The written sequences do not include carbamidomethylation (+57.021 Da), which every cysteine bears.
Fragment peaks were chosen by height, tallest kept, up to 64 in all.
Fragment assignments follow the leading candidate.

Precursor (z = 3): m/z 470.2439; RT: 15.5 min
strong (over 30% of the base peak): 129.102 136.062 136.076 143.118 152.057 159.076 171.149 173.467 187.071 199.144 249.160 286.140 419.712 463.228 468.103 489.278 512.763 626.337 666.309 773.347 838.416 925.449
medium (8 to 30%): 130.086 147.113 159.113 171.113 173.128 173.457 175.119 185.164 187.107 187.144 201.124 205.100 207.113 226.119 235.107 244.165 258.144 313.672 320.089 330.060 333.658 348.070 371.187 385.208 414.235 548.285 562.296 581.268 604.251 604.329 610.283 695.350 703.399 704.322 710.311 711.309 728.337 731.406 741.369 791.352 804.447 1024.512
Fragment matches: 175.12 -> y1 +R, 489.28 -> y5, 626.34 -> y6 +H, 313.67 -> y6++, 741.37 -> y7 +D, 371.19 -> y7++, 838.42 -> y8 +P, 419.71 -> y8++, 925.45 -> y9 +S, 463.23 -> y9++, 1024.51 -> y10 +V, 512.76 -> y10++, 562.30 -> y11++ +V, 187.07 -> b2 +DA, 286.14 -> b3 +V, 385.21 -> b4 +V, 159.08 -> a2, 258.14 -> a3
Proposed sequence: DAVVVSPDHGGVTR (prob. 0.99)
Mass error: -0.5 ppm | Precursor neutral mass: 1407.710 Da

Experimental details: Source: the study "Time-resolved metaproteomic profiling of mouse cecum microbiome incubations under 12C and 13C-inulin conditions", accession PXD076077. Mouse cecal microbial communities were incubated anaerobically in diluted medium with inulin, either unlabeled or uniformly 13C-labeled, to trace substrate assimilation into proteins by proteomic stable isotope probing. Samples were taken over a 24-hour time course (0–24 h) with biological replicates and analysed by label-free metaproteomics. Protease: trypsin. Mass spectrometer: Orbitrap Fusion. Fragmentation method: HCD.